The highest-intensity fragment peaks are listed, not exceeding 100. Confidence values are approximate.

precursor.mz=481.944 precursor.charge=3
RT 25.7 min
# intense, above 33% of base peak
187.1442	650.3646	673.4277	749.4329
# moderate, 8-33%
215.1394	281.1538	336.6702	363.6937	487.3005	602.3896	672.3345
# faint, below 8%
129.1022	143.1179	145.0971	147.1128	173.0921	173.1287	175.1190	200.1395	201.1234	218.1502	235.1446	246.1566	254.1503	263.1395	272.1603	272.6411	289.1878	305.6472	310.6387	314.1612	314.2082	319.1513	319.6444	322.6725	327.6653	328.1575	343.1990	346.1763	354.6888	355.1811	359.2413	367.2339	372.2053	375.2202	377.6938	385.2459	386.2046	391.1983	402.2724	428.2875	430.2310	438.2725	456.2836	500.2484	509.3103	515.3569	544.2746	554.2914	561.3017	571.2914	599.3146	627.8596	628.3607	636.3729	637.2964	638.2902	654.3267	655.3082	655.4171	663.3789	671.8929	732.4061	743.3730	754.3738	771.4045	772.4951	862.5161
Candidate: TAKENQVASLLAAK
Certainty: very strong, 99%
Not ruled out: none
Mods: none
Calculated monoisotopic mass: 1442.8093 Da
Cleavages seen: 12 of 13
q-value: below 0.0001
Order taken from the database: K3-E4
Explained peaks:
| m/z | ion |
|---|---|
| 129.1022 | y1-H2O |
| 145.0971 | y3++ |
| 147.1128 | y1 |
| 173.0921 | b2 |
| 200.1395 | y2-H2O |
| 201.1234 | y2-NH3 |
| 218.1502 | y2 |
| 272.1603 | y3-NH3 |
| 272.6411 | b5++ |
| 289.1878 | y3 |
| 314.2082 | internal SLL |
| 327.6653 | b6-H2O++ |
| 328.1575 | b6-NH3++ |
| 336.6702 | b6++ |
| 377.6938 | b7-NH3++ |
| 385.2459 | y4-NH3 |
| 386.2046 | b7++ |
| 402.2724 | y4 |
| 430.2310 | b4 |
| 500.2484 | internal KENQ |
| 515.3569 | y5 |
| 544.2746 | b5 |
| 602.3896 | y6 |
| 627.8596 | y12-NH3++ |
| 628.3607 | y12-NH3++ iso1 |
| 636.3729 | y12++ |
| 654.3267 | b6-H2O |
| 655.3082 | b6-NH3 |
| 655.4171 | y7-H2O |
| 663.3789 | y13-NH3++ |
| 671.8929 | y13++ |
| 672.3345 | b6 |
| 673.4277 | y7 |
| 754.3738 | b7-NH3 |
| 771.4045 | b7 |
| 772.4951 | y8 |

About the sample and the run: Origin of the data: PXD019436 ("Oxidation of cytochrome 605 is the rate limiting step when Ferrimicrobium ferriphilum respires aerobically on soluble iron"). Source species: Ferrimicrobium acidiphilum DSM 19497. For digestion, trypsin was used. The mass spectrometer used was Orbitrap Fusion, with HCD as the fragmentation method.